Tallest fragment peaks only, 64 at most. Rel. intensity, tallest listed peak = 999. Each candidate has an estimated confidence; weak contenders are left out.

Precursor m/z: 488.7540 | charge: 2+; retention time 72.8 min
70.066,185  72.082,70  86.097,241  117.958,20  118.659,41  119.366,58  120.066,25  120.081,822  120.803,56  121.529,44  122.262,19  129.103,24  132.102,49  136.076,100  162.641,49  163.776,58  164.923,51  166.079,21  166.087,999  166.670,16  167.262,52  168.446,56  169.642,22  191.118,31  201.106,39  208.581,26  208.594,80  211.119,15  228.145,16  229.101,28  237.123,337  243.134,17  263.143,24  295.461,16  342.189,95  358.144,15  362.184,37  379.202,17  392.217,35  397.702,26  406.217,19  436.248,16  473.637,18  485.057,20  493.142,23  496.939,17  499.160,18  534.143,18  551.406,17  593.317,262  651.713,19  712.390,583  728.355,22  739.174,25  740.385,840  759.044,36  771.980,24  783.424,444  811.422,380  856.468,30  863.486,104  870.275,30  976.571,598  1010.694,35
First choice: ARNPPGFAF
How sure: confident, 99%
Elemental formula: C46H65N13O11 | Theoretical neutral mass: 975.4926 Da | Explained intensity: 67% | Cleavages seen: 5 of 8 | Observed mass: 975.493 Da | Residues whose order the peaks leave open: A1-R2, P4-G6
Interpreted peaks: y1 166.09 | y2 237.12 | b2 228.15 | b3 342.19 | b6 593.32 | b7 740.39 | b8 811.42 | b8++ 406.22 | b2-NH3 211.12 | b7-NH3++ 362.18 | b8-NH3++ 397.70 | a7 712.39 | a8 783.42 | imm. P 70.07 | imm. F 120.08

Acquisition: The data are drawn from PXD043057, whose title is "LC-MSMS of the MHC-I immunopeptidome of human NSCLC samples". The sample was obtained from Homo sapiens. Sample details: material: lung tumor tissue; clinical group: non-small cell lung carcinoma; extract: MHC class I immunoprecipitation (W6/32), eluted peptides. Take into account that no protease digestion was applied to these peptides. Spectra were acquired on orbitrap.